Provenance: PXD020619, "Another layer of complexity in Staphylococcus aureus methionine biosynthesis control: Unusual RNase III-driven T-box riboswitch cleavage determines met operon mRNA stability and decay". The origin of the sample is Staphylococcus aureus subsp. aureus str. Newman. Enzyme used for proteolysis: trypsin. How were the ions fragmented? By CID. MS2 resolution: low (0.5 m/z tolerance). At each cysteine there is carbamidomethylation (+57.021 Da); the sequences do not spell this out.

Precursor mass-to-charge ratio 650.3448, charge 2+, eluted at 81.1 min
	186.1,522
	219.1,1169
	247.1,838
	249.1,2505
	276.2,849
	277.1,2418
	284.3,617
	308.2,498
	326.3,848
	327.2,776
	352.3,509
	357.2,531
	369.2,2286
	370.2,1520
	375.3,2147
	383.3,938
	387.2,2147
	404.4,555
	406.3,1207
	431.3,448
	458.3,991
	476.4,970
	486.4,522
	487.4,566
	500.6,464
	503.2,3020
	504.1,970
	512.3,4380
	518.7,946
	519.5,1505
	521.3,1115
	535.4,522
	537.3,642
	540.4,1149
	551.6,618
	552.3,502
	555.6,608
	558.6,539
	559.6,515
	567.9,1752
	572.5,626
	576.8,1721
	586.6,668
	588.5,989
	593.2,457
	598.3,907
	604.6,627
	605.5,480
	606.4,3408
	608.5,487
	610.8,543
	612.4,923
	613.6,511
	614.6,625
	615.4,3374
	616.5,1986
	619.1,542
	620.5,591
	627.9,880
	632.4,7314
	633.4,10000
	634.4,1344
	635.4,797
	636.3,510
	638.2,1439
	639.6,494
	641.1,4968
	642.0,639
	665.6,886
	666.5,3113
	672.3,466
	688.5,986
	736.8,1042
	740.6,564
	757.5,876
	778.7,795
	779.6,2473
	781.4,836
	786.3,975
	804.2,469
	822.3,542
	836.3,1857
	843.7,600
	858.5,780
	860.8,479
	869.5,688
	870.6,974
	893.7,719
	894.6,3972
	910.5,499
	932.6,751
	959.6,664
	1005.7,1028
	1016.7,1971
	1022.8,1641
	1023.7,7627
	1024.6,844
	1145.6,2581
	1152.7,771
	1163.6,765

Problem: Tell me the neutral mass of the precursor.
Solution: The value is 1298.675 Da, the product of (m/z − 1.00728) and 2.

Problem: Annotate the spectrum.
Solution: y2 +EK(+8) (284.3) | y3 +V (383.3) | y4 +K(+8) (519.5) | y5 +F (666.5) | y6 +L (779.6) | y7 +D (894.6) | y8 +E (1023.7) | y8 2+ (512.3) | y9 +E (1152.7) | y9 2+ (576.8) | b2 +FE (277.1) | b3 +E (406.3) | b4 +D (521.3) | b6 +LF (781.4) | b8 +K(+8)V (1016.7) | b9 +E (1145.6) | b4-H2O (503.2) | parent-H2O 2+ (641.1) | b4-H2O isotope (504.1) | y8 isotope (1024.6)

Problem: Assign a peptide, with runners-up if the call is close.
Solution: FEEDLFK(+8)VEK(+8) 99%